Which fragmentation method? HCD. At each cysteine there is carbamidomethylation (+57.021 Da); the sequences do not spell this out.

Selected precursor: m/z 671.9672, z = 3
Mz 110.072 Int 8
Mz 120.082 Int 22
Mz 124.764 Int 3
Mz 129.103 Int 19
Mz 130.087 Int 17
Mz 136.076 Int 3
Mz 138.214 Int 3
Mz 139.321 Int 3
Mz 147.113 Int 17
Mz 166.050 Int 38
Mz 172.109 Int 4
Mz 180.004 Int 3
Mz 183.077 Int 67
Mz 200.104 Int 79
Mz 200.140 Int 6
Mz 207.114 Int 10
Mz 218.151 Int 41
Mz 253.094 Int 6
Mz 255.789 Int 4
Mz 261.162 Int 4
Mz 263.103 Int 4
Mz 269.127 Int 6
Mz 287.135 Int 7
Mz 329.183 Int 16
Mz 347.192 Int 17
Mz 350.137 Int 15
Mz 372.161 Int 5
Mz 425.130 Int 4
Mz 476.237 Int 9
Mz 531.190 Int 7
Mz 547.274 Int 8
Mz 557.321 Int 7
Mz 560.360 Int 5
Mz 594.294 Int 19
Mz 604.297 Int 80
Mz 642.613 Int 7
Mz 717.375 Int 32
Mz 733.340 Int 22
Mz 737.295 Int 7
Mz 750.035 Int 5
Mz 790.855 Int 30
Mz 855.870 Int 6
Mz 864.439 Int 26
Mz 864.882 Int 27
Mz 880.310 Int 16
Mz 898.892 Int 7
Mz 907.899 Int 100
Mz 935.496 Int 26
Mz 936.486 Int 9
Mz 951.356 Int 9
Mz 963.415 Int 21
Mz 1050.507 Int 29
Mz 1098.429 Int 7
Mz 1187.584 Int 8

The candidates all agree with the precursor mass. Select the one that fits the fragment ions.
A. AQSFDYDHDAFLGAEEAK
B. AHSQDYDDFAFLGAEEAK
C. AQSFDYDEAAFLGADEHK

A, sequence AQSFDYDHDAFLGAEEAK. In terms of matched b and y ions, the counts are 17 for A, 9 for B and 10 for C.

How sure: 99%
Marked peaks:
y16++: 907.899
y6+: 604.297
b2+: 200.104
b2-NH3+: 183.077
y2+: 218.151
y7+: 717.375
y14++: 790.855
y10+: 1050.507
y9+: 935.496
y8+: 864.439
Imm-F: 120.082
y13++: 733.340
y17-NH3++: 963.415
y11++: 594.294
y1-H2O+: 129.103
y1-NH3+: 130.087
y3+: 347.192
y1+: 147.113
y3-H2O+: 329.183
internal-SFD: 350.137
y4+: 476.237
Imm-H: 110.072
y11+: 1187.584
y5+: 547.274
y16-H2O++: 898.892
b3+: 287.135
y15-NH3++: 855.870
internal-DH: 253.094
b3-H2O+: 269.127
y2-H2O+: 200.140
a2+: 172.109
internal-FL: 261.162
internal-FD: 263.103
Imm-Y: 136.076